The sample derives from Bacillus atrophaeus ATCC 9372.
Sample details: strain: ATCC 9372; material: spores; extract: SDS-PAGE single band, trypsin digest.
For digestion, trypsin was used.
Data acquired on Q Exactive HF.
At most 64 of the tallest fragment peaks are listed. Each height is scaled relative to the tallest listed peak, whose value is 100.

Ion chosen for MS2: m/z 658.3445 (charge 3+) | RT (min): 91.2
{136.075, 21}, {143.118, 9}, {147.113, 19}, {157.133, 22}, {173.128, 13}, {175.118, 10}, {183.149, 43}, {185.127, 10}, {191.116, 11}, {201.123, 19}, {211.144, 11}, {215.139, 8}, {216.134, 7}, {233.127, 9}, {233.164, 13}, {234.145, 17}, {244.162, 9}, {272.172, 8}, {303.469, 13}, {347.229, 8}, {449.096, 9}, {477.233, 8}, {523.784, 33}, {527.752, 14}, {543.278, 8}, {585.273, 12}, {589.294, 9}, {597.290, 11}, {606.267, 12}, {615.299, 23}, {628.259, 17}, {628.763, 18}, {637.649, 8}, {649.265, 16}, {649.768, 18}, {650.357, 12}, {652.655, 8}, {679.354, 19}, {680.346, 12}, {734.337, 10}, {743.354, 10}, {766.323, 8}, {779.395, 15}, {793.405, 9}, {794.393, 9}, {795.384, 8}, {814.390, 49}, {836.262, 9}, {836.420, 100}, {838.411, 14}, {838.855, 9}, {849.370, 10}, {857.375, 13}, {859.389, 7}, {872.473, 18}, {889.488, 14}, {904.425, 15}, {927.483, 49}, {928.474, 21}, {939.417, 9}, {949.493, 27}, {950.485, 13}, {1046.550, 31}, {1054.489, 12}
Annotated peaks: 147.113 is y1, 157.133 is a2, 183.149 is internal LP-CO, 185.127 is b2, 201.123 is y4-NH3²⁺, 211.144 is internal LP, 216.134 is y2-H2O, 234.145 is y2, 347.229 is y3, 523.784 is y10²⁺, 650.357 is y6, 779.395 is y7, 814.390 is b7, 836.420 is y8, 927.483 is b8, 949.493 is y9, 1046.550 is y10
Leading candidate: ALQKEDELPIGEMTALSK
ID confidence: almost certain, 99%
Modified residues: none
Molecular formula: C85H145N21O30S
Calculated monoisotopic mass: 1972.0187 Da
Precursor error: -3.6 ppm
Cleavages seen: 10 of 17
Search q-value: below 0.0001
Taxon: Bacillus atrophaeus
Order not fixed by the main ion series: A1-L2, Q3-E7, M13-A15